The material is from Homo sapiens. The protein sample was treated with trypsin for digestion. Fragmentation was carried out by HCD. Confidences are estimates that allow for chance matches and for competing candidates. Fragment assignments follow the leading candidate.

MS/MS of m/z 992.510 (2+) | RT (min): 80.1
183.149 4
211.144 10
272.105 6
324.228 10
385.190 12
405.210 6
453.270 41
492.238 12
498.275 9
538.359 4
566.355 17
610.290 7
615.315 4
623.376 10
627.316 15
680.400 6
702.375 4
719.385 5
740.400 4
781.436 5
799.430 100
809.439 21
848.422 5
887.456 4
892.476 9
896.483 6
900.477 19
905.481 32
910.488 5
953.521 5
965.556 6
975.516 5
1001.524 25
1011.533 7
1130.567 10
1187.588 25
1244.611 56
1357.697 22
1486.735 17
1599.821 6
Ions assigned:
- y7, 799.43
- y12, 1244.61
- int(PLLE), 453.27
- y17²⁺, 905.48
- y11, 1187.59
- y9, 1001.52
- y13, 1357.70
- y8, 900.48
- int(PLLEL), 566.36
- y14, 1486.74
- b5, 627.32
- b3, 385.19
- y4, 492.24
- int(PLLELG), 623.38
- int(PL), 211.14
- int(PLL), 324.23
- y10, 1130.57
- b4, 498.28
- y17-H2O²⁺, 896.48
- b2, 272.11
- y15, 1599.82
- y3, 405.21
- y6, 702.38
- int(PL-CO), 183.15
- b6, 740.40
Suggested sequence: [+43.0058]-MPLLELGGETTPPLSTER [0.99]
Modifications: carbamylation on the N-terminus
Calculated monoisotopic mass: 1982.9983 Da
Intensity explained: 83%
From protein: Beta/gamma crystallin domain-containing protein 1 (CRYBG1, Q9Y4K1)
Location: 923-940
Observed mass: 1983.005 Da
Residues the ladder does not order: P13-L14, T16-R18